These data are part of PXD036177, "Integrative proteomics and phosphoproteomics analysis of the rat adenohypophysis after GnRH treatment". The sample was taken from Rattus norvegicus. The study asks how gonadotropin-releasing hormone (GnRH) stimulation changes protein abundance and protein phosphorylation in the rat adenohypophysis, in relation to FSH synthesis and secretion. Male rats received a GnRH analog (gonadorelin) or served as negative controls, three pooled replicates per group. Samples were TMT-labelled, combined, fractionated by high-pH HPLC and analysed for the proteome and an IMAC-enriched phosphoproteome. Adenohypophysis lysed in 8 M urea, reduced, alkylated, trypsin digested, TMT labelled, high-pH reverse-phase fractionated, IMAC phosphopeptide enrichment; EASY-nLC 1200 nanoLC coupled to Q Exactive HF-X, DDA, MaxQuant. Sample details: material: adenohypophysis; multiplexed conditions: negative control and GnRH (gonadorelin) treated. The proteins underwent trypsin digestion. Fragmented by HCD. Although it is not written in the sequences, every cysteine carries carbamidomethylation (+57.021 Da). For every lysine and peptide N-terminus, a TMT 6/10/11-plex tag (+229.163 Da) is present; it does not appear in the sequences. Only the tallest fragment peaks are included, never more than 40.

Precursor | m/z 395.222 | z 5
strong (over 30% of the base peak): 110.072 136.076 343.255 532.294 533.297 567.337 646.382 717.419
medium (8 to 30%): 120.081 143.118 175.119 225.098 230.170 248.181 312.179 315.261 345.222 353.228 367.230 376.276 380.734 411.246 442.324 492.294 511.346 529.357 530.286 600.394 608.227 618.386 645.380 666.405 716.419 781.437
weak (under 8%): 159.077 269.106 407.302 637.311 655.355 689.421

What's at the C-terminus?
R (arginine).

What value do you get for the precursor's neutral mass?
It comes to 1971.074 Da, via (m/z − 1.00728) × 5.

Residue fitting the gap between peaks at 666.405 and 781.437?
Between the peaks lies a gap of 115.032, matching aspartate (D), for which the residue mass is 115.027.

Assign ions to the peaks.
immonium H	110.07
y1	175.12
intact tag	230.17
y2	312.18
a1	315.26
b1	343.26
y3	411.25
b2	442.32
b3-H2O	511.35
b3	529.36
y5	567.34
b4	600.39
y11++	637.31
y6	666.41
y7	781.44

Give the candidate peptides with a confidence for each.
LVSAVSHMHDVGVVHR 0.99